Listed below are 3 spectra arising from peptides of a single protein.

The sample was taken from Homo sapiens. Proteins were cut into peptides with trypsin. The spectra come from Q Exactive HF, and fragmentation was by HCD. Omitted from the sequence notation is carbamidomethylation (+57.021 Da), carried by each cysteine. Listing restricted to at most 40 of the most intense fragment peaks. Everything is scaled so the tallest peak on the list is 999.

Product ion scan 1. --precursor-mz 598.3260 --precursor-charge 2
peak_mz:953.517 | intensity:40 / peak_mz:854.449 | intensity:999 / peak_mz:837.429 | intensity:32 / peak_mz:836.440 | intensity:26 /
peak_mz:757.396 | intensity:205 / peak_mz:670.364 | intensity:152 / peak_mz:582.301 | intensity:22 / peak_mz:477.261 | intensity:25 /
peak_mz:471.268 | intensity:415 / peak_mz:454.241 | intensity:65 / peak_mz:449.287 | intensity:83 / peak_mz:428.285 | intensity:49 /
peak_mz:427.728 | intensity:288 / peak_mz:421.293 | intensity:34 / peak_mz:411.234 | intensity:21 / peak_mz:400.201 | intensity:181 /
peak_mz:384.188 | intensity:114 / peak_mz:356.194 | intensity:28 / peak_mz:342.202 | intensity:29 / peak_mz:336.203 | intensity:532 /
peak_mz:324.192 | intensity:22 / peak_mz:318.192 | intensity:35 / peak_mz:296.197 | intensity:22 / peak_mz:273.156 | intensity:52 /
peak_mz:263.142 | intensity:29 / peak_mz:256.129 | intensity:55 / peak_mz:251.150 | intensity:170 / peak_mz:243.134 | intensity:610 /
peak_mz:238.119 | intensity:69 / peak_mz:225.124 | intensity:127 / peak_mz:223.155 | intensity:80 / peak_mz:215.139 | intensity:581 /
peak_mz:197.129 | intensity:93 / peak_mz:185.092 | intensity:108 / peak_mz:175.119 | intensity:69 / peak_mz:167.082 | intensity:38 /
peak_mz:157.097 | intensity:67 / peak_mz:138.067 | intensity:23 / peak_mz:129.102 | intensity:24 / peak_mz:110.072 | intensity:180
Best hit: ELVPSAQPGAAR
Chance of being right: 99%
Other candidates: none
Peaks accounted for: 157.10 is internal PS-CO, 167.08 is internal PS-H2O, 175.12 is y1, 185.09 is internal PS, 197.13 is internal VP, 215.14 is a2, 225.12 is b2-H2O, 238.12 is internal PSA-H2O, 243.13 is b2, 256.13 is internal PSA, 324.19 is b3-H2O, 342.20 is b3, 384.19 is internal PSAQ, 427.73 is y9++, 454.24 is y5-NH3, 471.27 is y5, 477.26 is y10++, 582.30 is y6-NH3, 670.36 is y7, 757.40 is y8, 836.44 is y9-H2O, 837.43 is y9-NH3, 854.45 is y9, 953.52 is y10

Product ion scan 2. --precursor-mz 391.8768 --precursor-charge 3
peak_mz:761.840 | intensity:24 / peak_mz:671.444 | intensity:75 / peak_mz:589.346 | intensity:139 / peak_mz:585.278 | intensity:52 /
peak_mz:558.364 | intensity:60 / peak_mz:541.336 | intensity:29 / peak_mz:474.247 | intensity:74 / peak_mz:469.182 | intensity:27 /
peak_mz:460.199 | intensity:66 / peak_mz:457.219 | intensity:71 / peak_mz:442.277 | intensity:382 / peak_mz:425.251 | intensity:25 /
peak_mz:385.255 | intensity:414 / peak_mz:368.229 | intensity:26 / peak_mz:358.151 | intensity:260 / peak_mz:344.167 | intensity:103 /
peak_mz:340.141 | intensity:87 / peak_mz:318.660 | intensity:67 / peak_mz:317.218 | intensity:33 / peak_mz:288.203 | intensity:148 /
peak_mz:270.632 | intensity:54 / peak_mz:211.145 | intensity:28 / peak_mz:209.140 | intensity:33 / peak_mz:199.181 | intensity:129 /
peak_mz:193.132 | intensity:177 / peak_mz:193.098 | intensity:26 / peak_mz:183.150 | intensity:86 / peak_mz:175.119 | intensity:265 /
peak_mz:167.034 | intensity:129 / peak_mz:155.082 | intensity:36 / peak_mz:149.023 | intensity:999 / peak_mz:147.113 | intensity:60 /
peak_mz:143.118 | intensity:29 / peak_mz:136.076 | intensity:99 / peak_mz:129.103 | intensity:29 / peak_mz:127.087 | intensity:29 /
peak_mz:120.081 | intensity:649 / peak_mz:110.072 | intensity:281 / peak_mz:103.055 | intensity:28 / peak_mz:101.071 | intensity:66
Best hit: GYHVQFGPLR
Chance of being right: 99%
Other candidates: none
Peaks accounted for: 101.07 is Q immonium, 110.07 is H immonium, 120.08 is F immonium, 127.09 is internal GP-CO, 136.08 is Y immonium, 155.08 is internal GP, 175.12 is y1, 183.15 is internal PL-CO, 193.10 is a2, 193.13 is y3++, 211.15 is internal PL, 288.20 is y2, 340.14 is b3-H2O, 358.15 is b3, 368.23 is y3-NH3, 385.26 is y3, 425.25 is y4-NH3, 442.28 is y4, 457.22 is b4, 585.28 is b5, 589.35 is y5

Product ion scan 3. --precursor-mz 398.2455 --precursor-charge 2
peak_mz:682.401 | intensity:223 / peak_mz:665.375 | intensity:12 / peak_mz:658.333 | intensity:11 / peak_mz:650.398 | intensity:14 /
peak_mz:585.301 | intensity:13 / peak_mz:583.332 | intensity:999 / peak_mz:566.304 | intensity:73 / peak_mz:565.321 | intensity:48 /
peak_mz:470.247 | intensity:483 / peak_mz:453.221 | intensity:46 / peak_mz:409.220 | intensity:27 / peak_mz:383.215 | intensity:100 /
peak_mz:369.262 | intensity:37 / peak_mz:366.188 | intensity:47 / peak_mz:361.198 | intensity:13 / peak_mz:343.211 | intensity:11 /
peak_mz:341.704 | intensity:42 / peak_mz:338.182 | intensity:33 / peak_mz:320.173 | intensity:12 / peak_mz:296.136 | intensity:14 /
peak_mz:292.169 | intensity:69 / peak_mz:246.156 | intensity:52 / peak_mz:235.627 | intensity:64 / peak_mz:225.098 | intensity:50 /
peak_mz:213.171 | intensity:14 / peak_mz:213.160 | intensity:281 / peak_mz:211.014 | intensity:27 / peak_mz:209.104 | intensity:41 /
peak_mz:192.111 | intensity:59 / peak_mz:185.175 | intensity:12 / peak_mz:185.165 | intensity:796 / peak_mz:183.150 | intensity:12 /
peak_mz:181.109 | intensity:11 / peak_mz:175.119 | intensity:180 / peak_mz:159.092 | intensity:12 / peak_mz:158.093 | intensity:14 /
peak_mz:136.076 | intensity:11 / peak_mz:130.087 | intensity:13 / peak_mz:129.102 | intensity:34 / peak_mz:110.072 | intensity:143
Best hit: IVISHAR
Chance of being right: 99%
Other candidates: none
Peaks accounted for: 110.07 is H immonium, 158.09 is y1-NH3, 175.12 is y1, 181.11 is internal HA-CO, 185.17 is a2, 209.10 is internal HA, 213.16 is b2, 225.10 is internal SH, 235.63 is y4++, 246.16 is y2, 292.17 is y5++, 296.14 is internal SHA, 320.17 is internal ISH-H2O, 338.18 is internal ISH, 341.70 is y6++, 366.19 is y3-NH3, 383.22 is y3, 409.22 is internal ISHA, 453.22 is y4-NH3, 470.25 is y4, 565.32 is y5-H2O, 566.30 is y5-NH3, 583.33 is y5, 665.38 is y6-NH3, 682.40 is y6

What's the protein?
von Willebrand factor A domain-containing protein 1 (VWA1, Q6PCB0).

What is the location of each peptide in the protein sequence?
ELVPSAQPGAAR (246-257), IVISHAR (338-344), GYHVQFGPLR (363-372).

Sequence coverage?
They cover 7% of the protein, 29 of its 445 residues.